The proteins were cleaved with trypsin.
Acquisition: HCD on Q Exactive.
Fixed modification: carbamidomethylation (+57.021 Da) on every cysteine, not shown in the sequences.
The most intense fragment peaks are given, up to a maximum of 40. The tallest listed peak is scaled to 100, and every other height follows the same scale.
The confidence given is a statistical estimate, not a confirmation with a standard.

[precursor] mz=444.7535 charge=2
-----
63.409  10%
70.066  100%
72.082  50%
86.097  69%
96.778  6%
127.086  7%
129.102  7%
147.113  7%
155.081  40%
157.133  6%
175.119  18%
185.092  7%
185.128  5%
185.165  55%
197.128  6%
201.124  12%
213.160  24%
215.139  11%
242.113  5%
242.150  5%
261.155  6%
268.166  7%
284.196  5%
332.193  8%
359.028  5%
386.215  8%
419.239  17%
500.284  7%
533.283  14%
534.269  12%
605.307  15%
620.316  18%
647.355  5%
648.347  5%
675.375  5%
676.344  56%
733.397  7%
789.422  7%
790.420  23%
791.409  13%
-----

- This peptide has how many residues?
  Residue count: 8.

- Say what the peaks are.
  72.082	V immonium
86.097	L/I immonium
157.133	LA-CO internal
175.119	y1
185.128	LA internal
185.165	a2
213.160	b2
242.150	AAV internal
284.196	b3
386.215	y7-H2O^2
534.269	y4
605.307	y5
676.344	y6
789.422	y7

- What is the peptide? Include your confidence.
  1. VLAAVMER (very strong)

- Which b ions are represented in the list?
  b2 and b3.

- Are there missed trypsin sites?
  It has none.